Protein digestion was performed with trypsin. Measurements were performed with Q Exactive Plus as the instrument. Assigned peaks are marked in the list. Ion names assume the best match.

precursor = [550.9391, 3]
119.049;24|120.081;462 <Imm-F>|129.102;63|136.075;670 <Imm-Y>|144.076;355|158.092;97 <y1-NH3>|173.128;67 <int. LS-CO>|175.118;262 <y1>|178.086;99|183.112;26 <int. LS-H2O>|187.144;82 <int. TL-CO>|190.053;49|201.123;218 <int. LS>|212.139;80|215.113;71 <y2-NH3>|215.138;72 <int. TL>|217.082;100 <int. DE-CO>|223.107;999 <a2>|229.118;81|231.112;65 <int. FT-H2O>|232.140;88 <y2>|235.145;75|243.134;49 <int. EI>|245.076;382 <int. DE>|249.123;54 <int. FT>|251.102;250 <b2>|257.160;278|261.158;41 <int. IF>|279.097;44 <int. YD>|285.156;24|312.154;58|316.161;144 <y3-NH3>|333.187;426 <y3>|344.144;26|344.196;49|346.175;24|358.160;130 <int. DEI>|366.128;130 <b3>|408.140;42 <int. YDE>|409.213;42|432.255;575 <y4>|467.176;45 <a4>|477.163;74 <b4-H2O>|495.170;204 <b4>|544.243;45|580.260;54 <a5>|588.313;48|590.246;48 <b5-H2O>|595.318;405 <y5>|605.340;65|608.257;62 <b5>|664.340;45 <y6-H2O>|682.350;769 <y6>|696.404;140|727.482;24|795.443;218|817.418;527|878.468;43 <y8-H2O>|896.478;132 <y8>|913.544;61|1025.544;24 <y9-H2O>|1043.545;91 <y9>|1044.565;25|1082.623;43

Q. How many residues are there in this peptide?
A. 14 residues long.

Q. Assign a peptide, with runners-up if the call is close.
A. SYDEIFTLSYVTGR [confident]